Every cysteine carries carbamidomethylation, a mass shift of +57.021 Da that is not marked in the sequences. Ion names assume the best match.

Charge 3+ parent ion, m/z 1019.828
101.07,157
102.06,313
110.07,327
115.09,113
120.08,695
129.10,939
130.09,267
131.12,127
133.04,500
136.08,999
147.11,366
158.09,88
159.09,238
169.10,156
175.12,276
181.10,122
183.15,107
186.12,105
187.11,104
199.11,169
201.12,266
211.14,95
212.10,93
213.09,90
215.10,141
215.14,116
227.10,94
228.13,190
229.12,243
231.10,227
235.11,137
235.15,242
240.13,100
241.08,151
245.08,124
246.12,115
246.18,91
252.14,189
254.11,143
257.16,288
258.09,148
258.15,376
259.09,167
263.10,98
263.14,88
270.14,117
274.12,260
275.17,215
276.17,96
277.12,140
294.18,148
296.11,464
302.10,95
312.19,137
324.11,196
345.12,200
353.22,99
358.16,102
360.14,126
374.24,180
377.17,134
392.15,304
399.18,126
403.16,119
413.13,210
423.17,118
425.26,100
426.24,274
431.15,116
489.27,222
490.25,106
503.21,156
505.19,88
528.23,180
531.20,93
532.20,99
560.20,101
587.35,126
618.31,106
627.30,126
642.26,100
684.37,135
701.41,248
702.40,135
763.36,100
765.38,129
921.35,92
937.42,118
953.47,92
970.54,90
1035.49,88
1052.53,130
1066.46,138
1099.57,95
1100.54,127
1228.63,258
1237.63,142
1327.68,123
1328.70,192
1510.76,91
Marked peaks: imm. Q 101.07 | imm. E 102.06 | imm. F 120.08 | y1-H2O 129.10 | y1-NH3 130.09 | imm. C(cam) 133.04 | imm. Y 136.08 | y1 147.11 | int PAT-H2O 252.14 | y2-H2O 257.16 | y2-NH3 258.15 | int PAT 270.14 | y2 275.17 | b2 276.17 | b5(2+) 294.18 | int EGD 302.10 | int PTI 312.19 | int EEV 358.16 | int TEE 360.14 | y3 374.24 | int DFE 392.15 | int CYV 423.17 | b8-H2O(2+) 426.24 | y4 489.27 | int PATEE 528.23 | b5 587.35 | y5 618.31 | int PATEEV 627.30 | b6-NH3 684.37 | b6 701.41 | y6 765.38 | y8 937.42 | b9 970.54 | y9 1066.46 | b10 1099.57 | b11 1228.63 | b12 1327.68
ID: KFPTINPATEEVICYVEEGDFEDVQK
Estimated confidence: firm
Other possibilities: none
Modifications: only the fixed ones; Chemical formula: C136H205N31O47S; Explained intensity: 50%; Bond coverage: 15 of 25; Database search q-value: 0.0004; Neutral mass: 3056.462 Da

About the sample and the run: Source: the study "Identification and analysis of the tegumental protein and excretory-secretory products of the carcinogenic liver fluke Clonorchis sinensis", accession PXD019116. Species listed for the study: Rattus norvegicus and Clonorchis sinensis. The sample: time: adult stage. Proteolysis: trypsin. Instrument of acquisition: LTQ Orbitrap Elite.